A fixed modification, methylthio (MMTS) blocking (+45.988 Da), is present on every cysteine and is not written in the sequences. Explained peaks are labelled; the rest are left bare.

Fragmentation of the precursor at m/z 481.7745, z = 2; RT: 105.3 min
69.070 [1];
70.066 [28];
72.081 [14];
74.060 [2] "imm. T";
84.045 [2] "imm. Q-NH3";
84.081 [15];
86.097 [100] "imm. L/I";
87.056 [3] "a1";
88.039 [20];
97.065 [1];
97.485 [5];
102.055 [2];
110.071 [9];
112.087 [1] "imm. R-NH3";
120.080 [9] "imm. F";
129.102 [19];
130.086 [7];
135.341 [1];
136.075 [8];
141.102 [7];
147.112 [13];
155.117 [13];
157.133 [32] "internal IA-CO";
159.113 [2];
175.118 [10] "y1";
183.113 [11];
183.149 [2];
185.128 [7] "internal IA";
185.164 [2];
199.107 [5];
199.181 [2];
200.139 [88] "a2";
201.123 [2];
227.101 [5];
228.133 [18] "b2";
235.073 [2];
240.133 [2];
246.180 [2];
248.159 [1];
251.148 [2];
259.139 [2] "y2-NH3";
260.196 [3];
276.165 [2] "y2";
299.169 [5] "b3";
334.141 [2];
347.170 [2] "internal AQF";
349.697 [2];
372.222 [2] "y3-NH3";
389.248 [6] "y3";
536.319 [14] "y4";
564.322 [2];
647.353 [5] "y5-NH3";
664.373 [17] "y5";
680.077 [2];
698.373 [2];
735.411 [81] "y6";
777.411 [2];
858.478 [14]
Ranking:
#1 NIAQFLTR (99%)
Modifications: none
Error: -0.1 ppm
Share of listed intensity explained: 64%
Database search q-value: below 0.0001
Protein: Medium-chain fatty acid ethyl ester synthase/esterase 2 (EHT1, P38295)
Residues: 298-305
Taxon: Saccharomyces cerevisiae
Observed mass: 961.534 Da
Order not shown by the fragments: N1-I2

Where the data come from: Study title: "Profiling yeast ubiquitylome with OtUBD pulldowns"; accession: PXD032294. Species: Saccharomyces cerevisiae. The sample: material: whole cell lysate, affinity pulldown eluate; medium: YPD; time: mid-exponential phase. Protease for the digest: trypsin. The experiment used Q Exactive as its mass spectrometer.